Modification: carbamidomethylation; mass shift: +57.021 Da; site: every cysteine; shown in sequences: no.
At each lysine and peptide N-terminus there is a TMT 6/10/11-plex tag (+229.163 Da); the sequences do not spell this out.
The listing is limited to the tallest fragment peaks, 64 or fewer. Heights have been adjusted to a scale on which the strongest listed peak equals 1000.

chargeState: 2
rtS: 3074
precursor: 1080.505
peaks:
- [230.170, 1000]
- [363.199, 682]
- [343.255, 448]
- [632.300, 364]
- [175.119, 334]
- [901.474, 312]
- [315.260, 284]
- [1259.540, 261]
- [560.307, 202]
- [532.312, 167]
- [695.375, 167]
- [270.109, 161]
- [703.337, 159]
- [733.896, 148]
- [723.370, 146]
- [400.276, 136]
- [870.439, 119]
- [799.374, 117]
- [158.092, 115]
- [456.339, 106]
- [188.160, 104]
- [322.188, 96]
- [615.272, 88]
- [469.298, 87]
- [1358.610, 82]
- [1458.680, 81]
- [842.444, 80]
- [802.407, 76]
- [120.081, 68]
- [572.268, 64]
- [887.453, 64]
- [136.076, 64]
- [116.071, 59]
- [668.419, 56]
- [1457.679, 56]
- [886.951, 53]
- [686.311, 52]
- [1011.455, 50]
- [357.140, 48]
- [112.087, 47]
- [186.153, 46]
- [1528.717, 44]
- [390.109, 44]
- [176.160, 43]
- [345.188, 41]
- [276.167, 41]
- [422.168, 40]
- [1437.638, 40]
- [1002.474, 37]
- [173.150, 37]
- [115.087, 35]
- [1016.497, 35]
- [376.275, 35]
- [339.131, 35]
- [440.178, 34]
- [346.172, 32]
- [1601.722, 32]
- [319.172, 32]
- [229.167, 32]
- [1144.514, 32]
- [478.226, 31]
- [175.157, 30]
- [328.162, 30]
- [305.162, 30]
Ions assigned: 175.12 is y1 +R, 276.17 is y2 +T, 363.20 is y3 +S, 478.23 is y4 +D, 632.30 is y6 +PG, 703.34 is y7 +A, 802.41 is y8 +V, 901.47 is y9 +V, 1016.50 is y10 +D, 1437.64 is y13 +FCN, 343.26 is b1 +L, 400.28 is b2 +G, 560.31 is b3 +C, 723.37 is b4 +Y, 870.44 is b5 +F, 1144.51 is b7 +CN, 1259.54 is b8 +D, 1358.61 is b9 +V, 1457.68 is b10 +V, 1528.72 is b11 +A, 158.09 is y1-NH3, 345.19 is y3-H2O, 346.17 is y3-NH3, 615.27 is y6-NH3, 686.31 is y7-NH3, 315.26 is a1, 532.31 is a3, 695.38 is a4, 842.44 is a5, 270.11 is internal-PGD, 357.14 is internal-PGDS, 390.11 is internal-CND, 112.09 is immonium R-NH3, 120.08 is immonium F, 136.08 is immonium Y, 230.17 is cleaved tag, 1458.68 is b10 M+1
Possible identities:
1) LGCYFCNDVVAPGDSTR (almost certain, 99%)
Modified residues: only the fixed ones
Cleavages seen: 14 of 16
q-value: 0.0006
Source protein: Ubiquitin-like modifier-activating enzyme ATG7 (Atg7, Q9D906)
Position in protein: 543-559
Protein's organism: Mus musculus
Stretches of unproven order: C6-N7, P12-G13

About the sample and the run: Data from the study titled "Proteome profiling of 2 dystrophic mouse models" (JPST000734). Taxonomy: Mus musculus. Muscle cryosections lysed in SDS, filter-aided digestion with trypsin, TMT10plex labelling, IPG-IEF pH 3.7-4.9 peptide fractionation; nanoLC C18 with DMSO/formic acid gradient, Q Exactive data-dependent top-5 HCD. Conditions of this sample: strain: C57BL/6 background; material: tibialis anterior muscle; health: mixed: healthy and Duchenne muscular dystrophy models; time: 16 weeks of age; multiplexed genotypes: wild type, mdx, mdx52 (3 mice each); fraction: IEF fraction 24. The digesting enzyme was trypsin. Recorded with HCD fragmentation (instrument: Q Exactive).